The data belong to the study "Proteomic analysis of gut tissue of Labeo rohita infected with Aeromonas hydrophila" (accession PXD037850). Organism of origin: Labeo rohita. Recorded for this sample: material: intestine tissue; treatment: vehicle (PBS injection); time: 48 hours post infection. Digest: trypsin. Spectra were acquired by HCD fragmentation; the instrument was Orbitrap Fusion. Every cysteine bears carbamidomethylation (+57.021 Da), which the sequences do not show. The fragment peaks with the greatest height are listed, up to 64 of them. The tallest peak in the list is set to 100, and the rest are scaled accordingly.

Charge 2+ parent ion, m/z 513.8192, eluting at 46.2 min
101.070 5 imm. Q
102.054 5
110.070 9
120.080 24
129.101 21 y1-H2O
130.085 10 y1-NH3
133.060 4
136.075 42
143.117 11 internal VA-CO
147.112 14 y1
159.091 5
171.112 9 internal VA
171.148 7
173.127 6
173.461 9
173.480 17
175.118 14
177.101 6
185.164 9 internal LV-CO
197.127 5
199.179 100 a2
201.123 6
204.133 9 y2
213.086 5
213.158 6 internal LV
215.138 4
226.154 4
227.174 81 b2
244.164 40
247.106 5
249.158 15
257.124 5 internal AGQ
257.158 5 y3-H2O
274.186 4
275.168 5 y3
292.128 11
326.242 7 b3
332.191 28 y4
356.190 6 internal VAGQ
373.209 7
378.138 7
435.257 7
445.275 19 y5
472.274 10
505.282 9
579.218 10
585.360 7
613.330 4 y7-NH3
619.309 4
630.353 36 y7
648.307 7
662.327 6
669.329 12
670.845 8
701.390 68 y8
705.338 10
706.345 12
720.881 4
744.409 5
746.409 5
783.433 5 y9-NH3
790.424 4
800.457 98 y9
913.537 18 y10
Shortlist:
1. ILVAGQIGAGK (confidence 99%)
Mods: none
Elemental formula: C46H83N13O13
Error: +0.5 ppm
Matched intensity: 60%
Bonds covered: 9 of 10
Residues the ladder does not order: G5-Q6